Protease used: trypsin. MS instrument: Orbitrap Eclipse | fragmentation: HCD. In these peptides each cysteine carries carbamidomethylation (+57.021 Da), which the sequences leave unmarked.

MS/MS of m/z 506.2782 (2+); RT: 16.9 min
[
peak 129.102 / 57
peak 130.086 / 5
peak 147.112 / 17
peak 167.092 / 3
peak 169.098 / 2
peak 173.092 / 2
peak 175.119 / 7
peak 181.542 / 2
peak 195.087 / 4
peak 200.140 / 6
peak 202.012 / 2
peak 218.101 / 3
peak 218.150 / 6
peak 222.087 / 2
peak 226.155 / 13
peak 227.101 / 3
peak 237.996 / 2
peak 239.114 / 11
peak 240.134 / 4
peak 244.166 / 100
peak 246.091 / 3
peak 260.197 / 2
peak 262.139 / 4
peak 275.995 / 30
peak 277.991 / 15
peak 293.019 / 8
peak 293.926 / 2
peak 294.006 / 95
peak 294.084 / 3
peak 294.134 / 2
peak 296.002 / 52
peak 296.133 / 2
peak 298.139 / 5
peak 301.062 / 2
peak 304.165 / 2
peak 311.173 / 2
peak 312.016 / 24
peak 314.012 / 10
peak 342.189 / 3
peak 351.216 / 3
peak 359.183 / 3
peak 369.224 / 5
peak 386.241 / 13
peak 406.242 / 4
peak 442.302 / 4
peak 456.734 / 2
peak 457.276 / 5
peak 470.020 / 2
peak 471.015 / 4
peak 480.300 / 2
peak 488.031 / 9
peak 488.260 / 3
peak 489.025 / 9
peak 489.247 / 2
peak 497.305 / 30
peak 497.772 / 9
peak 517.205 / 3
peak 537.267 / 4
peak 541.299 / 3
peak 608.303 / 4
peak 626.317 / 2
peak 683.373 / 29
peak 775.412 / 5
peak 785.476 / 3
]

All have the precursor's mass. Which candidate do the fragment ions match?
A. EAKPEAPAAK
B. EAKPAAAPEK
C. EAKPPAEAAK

Which one? A, EAKPEAPAAK. Matches among the b and y ions: 8 for A, 4 for B and 5 for C.

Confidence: 0.99
Peak identities: y1-H2O at 129.10, y7 at 683.37, y1 at 147.11, y4 at 386.24, prec-NH3^2+ at 497.77, y2-H2O at 200.14, y2 at 218.15, y1-NH3 at 130.09, y5 at 457.28, y8^2+ at 406.24, b5-H2O at 537.27, b6-H2O at 608.30, y7^2+ at 342.19, b3-H2O at 311.17, a2 at 173.09, b6 at 626.32